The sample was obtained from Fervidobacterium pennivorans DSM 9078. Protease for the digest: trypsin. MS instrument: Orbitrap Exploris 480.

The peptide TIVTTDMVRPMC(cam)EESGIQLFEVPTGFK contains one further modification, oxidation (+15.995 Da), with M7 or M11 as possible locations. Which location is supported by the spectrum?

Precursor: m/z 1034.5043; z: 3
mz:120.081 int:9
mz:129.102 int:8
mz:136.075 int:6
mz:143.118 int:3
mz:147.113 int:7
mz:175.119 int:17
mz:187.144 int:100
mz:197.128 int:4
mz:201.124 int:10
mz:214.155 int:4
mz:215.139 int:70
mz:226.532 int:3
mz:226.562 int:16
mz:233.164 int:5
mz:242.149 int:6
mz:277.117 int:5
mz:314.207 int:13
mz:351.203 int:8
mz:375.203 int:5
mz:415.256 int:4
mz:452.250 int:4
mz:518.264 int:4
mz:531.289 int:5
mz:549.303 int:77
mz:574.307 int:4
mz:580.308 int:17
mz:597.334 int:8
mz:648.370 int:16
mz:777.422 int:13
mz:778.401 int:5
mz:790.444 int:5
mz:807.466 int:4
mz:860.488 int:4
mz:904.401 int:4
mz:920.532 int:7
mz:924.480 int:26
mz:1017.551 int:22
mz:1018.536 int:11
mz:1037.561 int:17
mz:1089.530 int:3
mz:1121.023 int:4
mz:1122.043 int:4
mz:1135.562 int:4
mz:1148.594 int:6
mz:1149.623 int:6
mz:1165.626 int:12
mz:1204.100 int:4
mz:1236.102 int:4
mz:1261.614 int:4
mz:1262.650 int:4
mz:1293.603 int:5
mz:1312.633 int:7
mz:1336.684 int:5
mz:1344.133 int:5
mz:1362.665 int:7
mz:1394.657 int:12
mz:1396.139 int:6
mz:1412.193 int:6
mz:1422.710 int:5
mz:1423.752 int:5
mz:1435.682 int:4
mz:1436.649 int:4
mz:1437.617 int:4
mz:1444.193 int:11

Ion(s) b9 at 1017.551 and y19++ at 1121.023: match for M11, no match for M7. The location is M11: TIVTTDMVRPM(ox)C(cam)EESGIQLFEVPTGFK.

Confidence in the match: 90%
Close rivals: TIVTTDM(ox)VRPMC(cam)EESGIQLFEVPTGFK 10%
Peak identities for the first candidate: [(120.081, "immonium F"), (129.102, "y1-H2O"), (147.113, "y1"), (187.144, "a2"), (197.128, "b2-H2O"), (201.124, "internal VT"), (214.155, "internal IQ-CO"), (215.139, "b2"), (242.149, "internal IQ"), (277.117, "internal FE"), (314.207, "b3"), (351.203, "y3"), (415.256, "b4"), (452.250, "y4"), (518.264, "internal QLFE"), (531.289, "y5-H2O"), (549.303, "y5"), (574.307, "y10-H2O++"), (648.370, "y6"), (777.422, "y7"), (924.480, "y8"), (1017.551, "b9"), (1037.561, "y9"), (1089.530, "b19++"), (1121.023, "y19++"), (1148.594, "y10-NH3"), (1165.626, "y10"), (1204.100, "y21-CH4SO++"), (1236.102, "y21++"), (1261.614, "b11"), (1293.603, "y22++"), (1344.133, "y23++"), (1394.657, "y24++"), (1396.139, "b25-NH3++"), (1412.193, "y25-CH4SO++"), (1435.682, "y25-NH3++"), (1444.193, "y25++")]